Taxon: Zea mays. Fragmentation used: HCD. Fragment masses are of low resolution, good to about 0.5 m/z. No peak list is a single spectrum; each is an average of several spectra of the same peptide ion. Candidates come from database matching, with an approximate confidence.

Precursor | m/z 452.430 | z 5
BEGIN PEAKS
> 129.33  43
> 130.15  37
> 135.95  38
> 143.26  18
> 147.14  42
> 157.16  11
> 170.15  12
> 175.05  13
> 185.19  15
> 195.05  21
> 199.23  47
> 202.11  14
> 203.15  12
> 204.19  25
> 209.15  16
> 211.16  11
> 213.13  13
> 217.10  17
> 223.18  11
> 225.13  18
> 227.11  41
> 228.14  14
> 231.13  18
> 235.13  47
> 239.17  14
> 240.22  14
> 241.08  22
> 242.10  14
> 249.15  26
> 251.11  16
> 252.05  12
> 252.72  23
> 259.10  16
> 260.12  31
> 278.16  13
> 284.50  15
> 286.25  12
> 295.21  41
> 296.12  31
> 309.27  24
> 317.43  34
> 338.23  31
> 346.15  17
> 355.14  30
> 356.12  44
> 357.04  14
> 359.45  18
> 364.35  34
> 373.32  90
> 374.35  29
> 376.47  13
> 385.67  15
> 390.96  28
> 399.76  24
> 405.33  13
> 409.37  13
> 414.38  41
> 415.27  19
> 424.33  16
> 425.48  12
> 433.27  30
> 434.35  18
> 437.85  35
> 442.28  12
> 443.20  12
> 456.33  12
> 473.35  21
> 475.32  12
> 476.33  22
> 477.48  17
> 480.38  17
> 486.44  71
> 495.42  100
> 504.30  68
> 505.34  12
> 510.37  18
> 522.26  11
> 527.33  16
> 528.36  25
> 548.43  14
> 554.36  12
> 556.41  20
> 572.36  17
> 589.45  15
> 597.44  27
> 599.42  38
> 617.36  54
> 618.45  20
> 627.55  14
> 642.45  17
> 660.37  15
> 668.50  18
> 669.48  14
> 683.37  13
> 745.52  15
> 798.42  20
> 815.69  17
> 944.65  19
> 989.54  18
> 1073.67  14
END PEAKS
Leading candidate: HTGHAIQEDVPEEFASHILK - 99%
Cleavages seen: 14 of 19
Peak labels:
  147.14 y1
  211.16 a2
  217.10 b4^2
  239.17 b2
  252.72 b5^2
  260.12 y2
  278.16 b3-18
  309.27 b6^2
  373.32 y3
  374.35 y3 isotope
  433.27 b4
  437.85 b8^2
  495.42 b9^2
  504.30 b5
  505.34 b5 isotope
  510.37 y4
  597.44 y5
  617.36 b6
  618.45 b6 isotope
  668.50 y6
  944.65 y8
  989.54 b9
  1073.67 y9